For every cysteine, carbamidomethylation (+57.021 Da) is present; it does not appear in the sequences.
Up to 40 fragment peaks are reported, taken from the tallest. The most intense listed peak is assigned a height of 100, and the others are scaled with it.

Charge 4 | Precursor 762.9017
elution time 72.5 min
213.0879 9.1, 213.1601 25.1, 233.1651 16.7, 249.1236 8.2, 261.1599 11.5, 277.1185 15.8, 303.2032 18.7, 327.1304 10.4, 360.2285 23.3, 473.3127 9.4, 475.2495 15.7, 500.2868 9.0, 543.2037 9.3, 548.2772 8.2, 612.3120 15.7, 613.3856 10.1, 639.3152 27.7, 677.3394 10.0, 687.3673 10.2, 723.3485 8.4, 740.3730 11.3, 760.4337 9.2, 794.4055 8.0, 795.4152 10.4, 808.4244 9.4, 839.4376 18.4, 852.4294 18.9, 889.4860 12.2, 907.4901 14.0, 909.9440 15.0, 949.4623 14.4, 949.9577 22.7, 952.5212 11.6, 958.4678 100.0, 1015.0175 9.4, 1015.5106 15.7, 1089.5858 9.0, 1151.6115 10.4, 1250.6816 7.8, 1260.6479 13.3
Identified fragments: y18^2 958.4678 | y18^3 639.3152 | b2 213.1601 | b3 360.2285 | y18-NH3^2 949.9577 | y16^2 852.4294 | y3 303.2032 | y8 839.4376 | int. FI-CO 233.1651 | int. FE 277.1185 | y5 475.2495 | y19^2 M+1 1015.5106 | y6 612.3120 | y17^2 909.9440 | y18-H2O^2 949.4623 | b8 907.4901 | y12 1260.6479 | b8-H2O 889.4860 | y9 952.5212 | int. FI 261.1599 | y7 740.3730 | int. PDN 327.1304 | y15^2 795.4152 | y13^2 687.3673 | b4 473.3127 | y19^2 1015.0175 | int. PDNSE 543.2037 | int. PD 213.0879 | y10 1089.5858 | y7-NH3 723.3485 | int. FE-CO 249.1236
Interpretation: IVFIFESALLPDNSELGNHLVQHGDGVK
Confidence: 99%
Modifications: none; Molecular formula: C138H214N36O42; Theoretical neutral mass: 3047.5716 Da; Backbone bonds with an ion: 18 of 27; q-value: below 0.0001

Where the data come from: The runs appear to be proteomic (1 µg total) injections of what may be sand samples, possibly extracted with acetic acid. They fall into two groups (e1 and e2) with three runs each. Proteins were proteolysed with trypsin. MS/MS fragmentation: HCD.